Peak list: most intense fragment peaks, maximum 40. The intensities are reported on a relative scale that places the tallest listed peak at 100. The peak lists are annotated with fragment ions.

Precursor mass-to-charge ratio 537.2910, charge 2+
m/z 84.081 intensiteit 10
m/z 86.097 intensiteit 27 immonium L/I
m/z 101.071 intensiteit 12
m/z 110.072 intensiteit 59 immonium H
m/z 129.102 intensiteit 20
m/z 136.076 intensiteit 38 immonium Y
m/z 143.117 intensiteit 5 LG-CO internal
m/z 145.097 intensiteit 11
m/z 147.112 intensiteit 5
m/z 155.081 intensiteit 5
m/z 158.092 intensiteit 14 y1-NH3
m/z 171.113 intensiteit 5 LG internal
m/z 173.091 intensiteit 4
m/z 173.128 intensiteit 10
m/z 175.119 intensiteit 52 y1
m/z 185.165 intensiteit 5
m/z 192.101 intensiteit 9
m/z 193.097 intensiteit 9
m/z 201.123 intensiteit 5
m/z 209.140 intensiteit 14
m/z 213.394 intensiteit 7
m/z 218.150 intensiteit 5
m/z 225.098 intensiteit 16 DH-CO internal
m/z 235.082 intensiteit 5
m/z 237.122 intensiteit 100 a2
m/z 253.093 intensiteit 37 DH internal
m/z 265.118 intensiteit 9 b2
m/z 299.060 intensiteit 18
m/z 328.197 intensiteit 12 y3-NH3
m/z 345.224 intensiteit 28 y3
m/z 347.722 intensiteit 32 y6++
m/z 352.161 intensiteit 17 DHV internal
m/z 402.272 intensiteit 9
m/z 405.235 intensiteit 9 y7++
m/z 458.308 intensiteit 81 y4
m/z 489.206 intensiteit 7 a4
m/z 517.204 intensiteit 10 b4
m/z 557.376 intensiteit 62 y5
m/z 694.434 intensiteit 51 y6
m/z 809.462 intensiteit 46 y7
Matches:
1. TYDHVLGLR (0.99)
Formula: C48H76N14O14 | Calculated monoisotopic mass: 1072.5665 Da | Error: +0.8 ppm | Intensity explained: 82% | Neutral mass: 1072.567 Da

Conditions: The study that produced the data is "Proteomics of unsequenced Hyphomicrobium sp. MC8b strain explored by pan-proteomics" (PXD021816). The specimen is from Hyphomicrobium sp. MC8b. Recorded for this sample: strain: MC8b; material: cells; medium: mineral minimal medium; time: exponential phase; genome: PRJEB40967. Protein cleavage by trypsin. Acquired on Q Exactive HF.